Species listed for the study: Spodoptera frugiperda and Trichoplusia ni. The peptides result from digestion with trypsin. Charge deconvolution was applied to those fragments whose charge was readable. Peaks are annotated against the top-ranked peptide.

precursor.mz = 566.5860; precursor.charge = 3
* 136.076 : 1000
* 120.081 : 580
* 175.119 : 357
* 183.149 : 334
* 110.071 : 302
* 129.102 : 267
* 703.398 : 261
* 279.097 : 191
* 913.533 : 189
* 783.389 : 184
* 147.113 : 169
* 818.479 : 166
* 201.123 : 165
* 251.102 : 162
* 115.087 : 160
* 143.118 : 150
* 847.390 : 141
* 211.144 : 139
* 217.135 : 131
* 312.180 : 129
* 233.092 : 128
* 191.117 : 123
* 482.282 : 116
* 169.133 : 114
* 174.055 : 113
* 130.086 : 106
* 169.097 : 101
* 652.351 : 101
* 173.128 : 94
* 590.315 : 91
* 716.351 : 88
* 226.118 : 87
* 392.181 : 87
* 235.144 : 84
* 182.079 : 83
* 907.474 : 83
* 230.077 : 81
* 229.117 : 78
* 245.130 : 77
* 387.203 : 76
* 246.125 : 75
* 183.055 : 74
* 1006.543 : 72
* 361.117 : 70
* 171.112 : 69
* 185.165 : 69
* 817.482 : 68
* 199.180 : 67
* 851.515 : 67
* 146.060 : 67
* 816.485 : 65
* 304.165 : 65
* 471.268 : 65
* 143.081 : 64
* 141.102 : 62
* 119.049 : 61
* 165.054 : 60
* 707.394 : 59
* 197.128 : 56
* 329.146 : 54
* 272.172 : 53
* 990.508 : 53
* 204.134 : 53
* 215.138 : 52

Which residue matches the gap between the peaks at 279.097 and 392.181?
The gap is 113.084, which matches leucine or isoleucine (L/I), residue mass 113.084.

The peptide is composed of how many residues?
Length: 14 residues.

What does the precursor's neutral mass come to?
Take the m/z, subtract 1.00728, multiply what remains by 3, and you get 1696.736 Da.

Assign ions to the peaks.
y1 +R	175.119
y2 +H	312.180
y4 +GI	482.282
y6 +SM[Oxidation]	716.351
y7 +M	847.390
b2 +YD	279.097
b3 +L	392.181
y6-CH4SO	652.351
y7-CH4SO	783.389
a2	251.102
internal NDV	329.146
internal MND	361.117
imm(H)	110.071
imm(Y)	136.076

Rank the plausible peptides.
YDLMNDVMSM[Oxidation]GIHR
Estimated probability: 98%
Other candidates: none close

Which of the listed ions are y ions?
y1, y2, y4, y6 and y7.